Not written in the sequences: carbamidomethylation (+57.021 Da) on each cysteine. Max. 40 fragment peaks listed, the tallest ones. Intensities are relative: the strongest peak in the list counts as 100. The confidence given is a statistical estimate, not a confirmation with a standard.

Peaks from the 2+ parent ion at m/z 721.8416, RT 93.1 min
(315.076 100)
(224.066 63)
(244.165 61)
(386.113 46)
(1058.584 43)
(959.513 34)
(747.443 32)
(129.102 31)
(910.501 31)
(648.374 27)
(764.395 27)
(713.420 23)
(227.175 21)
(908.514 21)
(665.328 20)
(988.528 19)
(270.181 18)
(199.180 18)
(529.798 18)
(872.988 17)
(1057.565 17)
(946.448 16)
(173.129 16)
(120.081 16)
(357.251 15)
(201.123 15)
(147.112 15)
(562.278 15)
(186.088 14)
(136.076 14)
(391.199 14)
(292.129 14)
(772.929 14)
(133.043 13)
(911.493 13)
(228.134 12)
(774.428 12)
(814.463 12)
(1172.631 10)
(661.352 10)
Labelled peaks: {"147.112": "y1 +K", "244.165": "y2 +P", "357.251": "y3 +L", "648.374": "y5 +YQ", "747.443": "y6 +V", "910.501": "y7 +Y", "1057.565": "y8 +F", "315.076": "b3 +N[Ammonia-loss]CG", "386.113": "b4 +A", "129.102": "y1-18", "391.199": "int(VYQ)", "120.081": "Imm-F", "133.043": "Imm-C(cam)", "136.076": "Imm-Y"}
Suggested sequence: N[Ammonia-loss]CGAFYVYQLPK
Confidence in the match: 70%
Precursor neutral mass: 1441.669 Da

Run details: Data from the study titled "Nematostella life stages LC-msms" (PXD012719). Biological source: Nematostella vectensis. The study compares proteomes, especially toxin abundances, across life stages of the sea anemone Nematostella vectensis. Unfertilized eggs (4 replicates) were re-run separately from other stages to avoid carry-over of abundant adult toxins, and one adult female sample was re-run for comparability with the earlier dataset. Digestion protease: trypsin. Acquired on Q Exactive with HCD.